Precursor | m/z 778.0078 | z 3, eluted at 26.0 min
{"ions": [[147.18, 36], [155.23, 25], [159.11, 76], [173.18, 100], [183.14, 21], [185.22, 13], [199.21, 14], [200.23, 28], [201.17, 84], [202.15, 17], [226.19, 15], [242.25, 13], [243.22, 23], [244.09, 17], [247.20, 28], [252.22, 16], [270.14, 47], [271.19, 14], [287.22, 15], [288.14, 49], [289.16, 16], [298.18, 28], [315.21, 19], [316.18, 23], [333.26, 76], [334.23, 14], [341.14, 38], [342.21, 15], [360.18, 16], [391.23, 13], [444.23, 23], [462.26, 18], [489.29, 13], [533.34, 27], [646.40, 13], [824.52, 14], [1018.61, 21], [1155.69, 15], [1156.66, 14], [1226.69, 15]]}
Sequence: AESAQNDFNEAHNEEIAEWK (prob. 99%)
Mods: none | Molecular formula: C99H142N28O38 | Calculated monoisotopic mass: 2331.0040 Da | Precursor mass error: -1.0 ppm | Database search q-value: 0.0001 | Protein match: Endoplasmic reticulum transmembrane protein (551768, A0A7M7LLY4) | Position in protein: 153-172 | Species: Apis mellifera | Observed mass: 2331.002 Da | Order not fixed by the main ion series: A1-E2, A4-N9, N13-E15
Peak annotations: 173.18 (a2) | 201.17 (b2) | 333.26 (y2) | 159.11 (immonium W) | 288.14 (b3) | 270.14 (b3-H2O) | 341.14 (b4-H2O) | 147.18 (y1) | 533.34 (y4) | 316.18 (y2-NH3) | 183.14 (b2-H2O) | 1018.61 (y8) | 315.21 (y2-H2O) | 462.26 (y3) | 1226.69 (y10) | 1155.69 (y9) | 646.40 (y5) | 489.29 (b9++)

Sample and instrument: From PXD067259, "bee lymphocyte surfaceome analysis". In terms of species, the sample is from Apis mellifera. The sample: material: hemocytes; extract: cell-surface tryptic shaving peptides. Digestion enzyme: trypsin. For these measurements the instrument was Orbitrap Exploris 240 and fragmentation was done by HCD. The fragment scans are low resolution (about ±0.5 m/z).